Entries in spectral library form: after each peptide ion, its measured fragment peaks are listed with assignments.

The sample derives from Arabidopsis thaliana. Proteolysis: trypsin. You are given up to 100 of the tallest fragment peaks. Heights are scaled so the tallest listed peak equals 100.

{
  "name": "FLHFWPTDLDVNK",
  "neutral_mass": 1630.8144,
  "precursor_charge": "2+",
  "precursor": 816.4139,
  "ms2": [[146.85, 11], [147.11, 15, "y1"], [173.33, 11], [183.89, 13], [201.93, 11], [211.14, 11], [226.12, 16], [257.14, 15, "int HF-CO"], [261.16, 25, "b2"], [285.13, 38, "int HF"], [299.06, 17], [344.64, 18], [355.07, 36], [360.22, 20, "y3"], [398.22, 97, "b3"], [443.26, 33], [542.24, 30, "int PTDLD"], [545.29, 37, "b4"], [661.24, 23], [686.34, 90, "b11^2"], [731.38, 31, "b5"], [807.97, 28], [901.47, 96, "y8"], [1053.56, 22], [1087.54, 96, "y9"], [1120.61, 22], [1189.68, 100], [1234.62, 53, "y10"]]
}
Posterior probability: 99%

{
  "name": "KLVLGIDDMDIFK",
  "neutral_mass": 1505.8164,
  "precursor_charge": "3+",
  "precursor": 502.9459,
  "ms2": [[140.27, 2], [141.10, 4], [143.12, 19, "int LG-CO"], [147.11, 12, "y1"], [159.08, 3], [171.07, 2], [171.11, 6, "int LG"], [175.12, 2], [176.24, 2], [183.15, 3], [183.20, 3], [185.05, 4], [185.16, 27, "int LV-CO"], [187.11, 3], [197.16, 3], [199.18, 17], [201.12, 3, "int ID-CO"], [213.16, 11, "int LV"], [219.08, 3, "int DM-CO"], [227.17, 3], [229.12, 6, "int ID"], [231.06, 6, "int DD"], [233.16, 5], [247.07, 6, "int DM"], [252.43, 3], [253.13, 4], [271.21, 4], [276.17, 4, "y2-H2O"], [279.13, 3], [284.20, 3, "int LGI"], [286.14, 5, "int GID"], [294.18, 38, "y2"], [304.84, 2], [329.19, 3], [341.25, 5, "b3"], [342.42, 3], [360.16, 3, "int MDI"], [362.10, 14, "int DDM"], [398.27, 6], [407.26, 16, "y3"], [412.29, 3], [419.59, 5], [422.28, 3], [454.34, 11, "b4"], [459.12, 5], [477.12, 23, "int DDMD"], [483.36, 7, "a5"], [511.36, 100, "b5"], [522.29, 18, "y4"], [569.51, 3], [586.34, 4], [590.21, 3], [591.29, 4], [596.45, 3, "a6"], [624.44, 14, "b6"], [630.35, 17], [647.83, 5], [653.33, 30, "y5"], [685.40, 14], [768.36, 28, "y6"], [776.45, 4], [785.46, 5], [793.42, 12], [854.50, 6, "b8"], [865.37, 4, "y7-H2O"], [883.38, 63, "y7"], [889.52, 4], [1011.48, 20], [1138.03, 4], [1181.58, 7], [1196.50, 4], [1360.75, 3]]
}
Posterior probability: 99%

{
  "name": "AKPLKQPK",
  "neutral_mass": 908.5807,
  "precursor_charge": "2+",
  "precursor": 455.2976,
  "ms2": [[175.12, 2], [183.11, 1, "b2-NH3"], [183.15, 5, "int PL-CO"], [200.14, 12, "b2"], [211.14, 1, "int PL"], [222.12, 1], [239.15, 1], [244.16, 7, "y2"], [254.15, 1], [256.84, 1], [272.17, 1], [314.22, 1], [320.89, 9], [338.90, 5], [339.24, 5, "int KPL"], [346.73, 2], [355.20, 5, "y3-NH3"], [355.73, 50, "y6^2"], [372.22, 4, "y3"], [398.24, 2], [414.87, 9], [419.78, 6, "y7^2"], [446.73, 2], [449.29, 5], [467.30, 27, "int PLKQ"], [470.67, 1], [500.32, 6, "y4"], [613.40, 8, "y5"], [710.45, 100, "y6"], [853.06, 2]]
}
Posterior probability: 99%

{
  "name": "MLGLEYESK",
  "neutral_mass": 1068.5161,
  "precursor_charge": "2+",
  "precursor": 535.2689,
  "ms2": [[140.37, 2], [143.12, 9], [145.06, 8], [147.11, 7, "y1"], [155.12, 2], [172.12, 28], [197.13, 2], [201.12, 3], [204.10, 2], [214.08, 3], [215.14, 2], [217.14, 100, "a2"], [219.15, 3], [232.09, 5], [232.81, 2], [234.15, 11, "y2"], [245.13, 17, "b2"], [260.83, 2], [265.37, 2], [278.15, 5], [293.11, 7, "int EY"], [299.17, 4], [300.15, 3, "int GLE"], [302.15, 8, "b3"], [327.16, 3], [345.18, 5, "y3-H2O"], [349.19, 8], [363.19, 4, "y3"], [385.20, 2], [402.72, 2], [464.22, 9], [492.24, 2], [526.25, 15, "y4"], [578.26, 11], [637.28, 3, "y5-H2O"], [655.29, 14, "y5"], [725.33, 30], [768.37, 9, "y6"], [793.42, 4], [825.40, 94, "y7"], [838.42, 4], [938.48, 28, "y8"]]
}
Posterior probability: 90%